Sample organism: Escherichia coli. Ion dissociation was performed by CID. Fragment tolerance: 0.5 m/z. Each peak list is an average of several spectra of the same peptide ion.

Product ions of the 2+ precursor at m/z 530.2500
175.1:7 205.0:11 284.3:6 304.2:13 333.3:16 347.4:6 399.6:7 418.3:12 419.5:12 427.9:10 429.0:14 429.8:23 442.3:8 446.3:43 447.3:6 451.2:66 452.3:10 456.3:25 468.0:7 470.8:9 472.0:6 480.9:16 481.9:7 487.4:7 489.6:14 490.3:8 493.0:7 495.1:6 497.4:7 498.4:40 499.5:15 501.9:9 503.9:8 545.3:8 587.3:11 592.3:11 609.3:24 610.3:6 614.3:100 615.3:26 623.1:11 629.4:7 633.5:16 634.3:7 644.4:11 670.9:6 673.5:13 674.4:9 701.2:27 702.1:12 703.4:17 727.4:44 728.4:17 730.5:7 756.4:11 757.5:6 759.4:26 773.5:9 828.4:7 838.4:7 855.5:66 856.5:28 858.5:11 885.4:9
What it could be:
* GM(ox)QLYFER (99%)
Modifications: oxidation on M2
Chemical formula: C47H70N12O14S
Intensity explained: 52%
Bond coverage: 7 of 7
Source protein: Aminopeptidase N (pepN, P04825)
Protein's organism: Escherichia coli
Order not shown by the fragments: none
Peak labels:
  175.1 y1+
  304.2 y2+
  451.2 y3+
  614.3 y4+
  727.4 y5+
  855.5 y6+
  501.9 y7++
  205.0 b2+
  333.3 b3+
  446.3 b4+
  609.3 b5+
  756.4 b6+
  885.4 b7+
  838.4 y6-NH3+
  592.3 b5-NH3+
  447.3 b4+ iso1
  452.3 y3+ iso1
  610.3 b5+ iso1
  615.3 y4+ iso1
  728.4 y5+ iso1
  757.5 b6+ iso1
  856.5 y6+ iso1